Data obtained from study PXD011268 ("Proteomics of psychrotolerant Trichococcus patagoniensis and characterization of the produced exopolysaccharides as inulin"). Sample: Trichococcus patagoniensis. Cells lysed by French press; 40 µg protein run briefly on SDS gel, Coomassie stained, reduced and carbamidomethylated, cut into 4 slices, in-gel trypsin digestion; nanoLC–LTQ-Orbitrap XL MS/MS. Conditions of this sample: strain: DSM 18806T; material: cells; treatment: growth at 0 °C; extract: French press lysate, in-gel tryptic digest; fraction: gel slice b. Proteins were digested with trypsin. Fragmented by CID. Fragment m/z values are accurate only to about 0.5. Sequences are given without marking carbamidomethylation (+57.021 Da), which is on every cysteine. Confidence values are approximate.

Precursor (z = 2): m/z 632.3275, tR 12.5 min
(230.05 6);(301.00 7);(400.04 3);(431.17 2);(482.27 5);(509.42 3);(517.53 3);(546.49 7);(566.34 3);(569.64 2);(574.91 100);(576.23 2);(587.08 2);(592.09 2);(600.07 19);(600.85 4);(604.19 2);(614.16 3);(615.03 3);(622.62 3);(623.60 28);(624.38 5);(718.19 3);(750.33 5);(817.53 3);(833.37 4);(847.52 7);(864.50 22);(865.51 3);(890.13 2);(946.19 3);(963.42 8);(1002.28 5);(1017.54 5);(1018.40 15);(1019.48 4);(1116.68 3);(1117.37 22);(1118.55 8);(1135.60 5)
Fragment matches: b3 = 230.05, b4 = 301.00, b5 = 400.04, y4 = 431.17, y8++ = 482.27, y11++ = 574.91, precursor-H2O++ = 623.60, y6 = 750.33, b8 = 833.37, y7 = 864.50, y7 M+1 = 865.51, y8 = 963.42, y9-NH3 = 1017.54, b10 = 1018.40, b10 M+1 = 1019.48, b11 = 1117.37, b11 M+1 = 1118.55
Interpretation: DGGAVNYRGQVK
Reliability: 0.99
Lower-ranked matches: nothing close
Mods: none; Formula: C53H86N18O18; Theoretical neutral mass: 1262.6367 Da; Error: +2.9 ppm; Intensity explained: 72%; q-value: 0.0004; Protein: Iron-regulated ABC transporter membrane component SufB (C8U37_11210, A0A2T5IIW4); Position in protein: 349-360; Protein's organism: Trichococcus patagoniensis; Measured neutral mass: 1262.640 Da; Residues the ladder does not order: Y7-R8, G9-Q10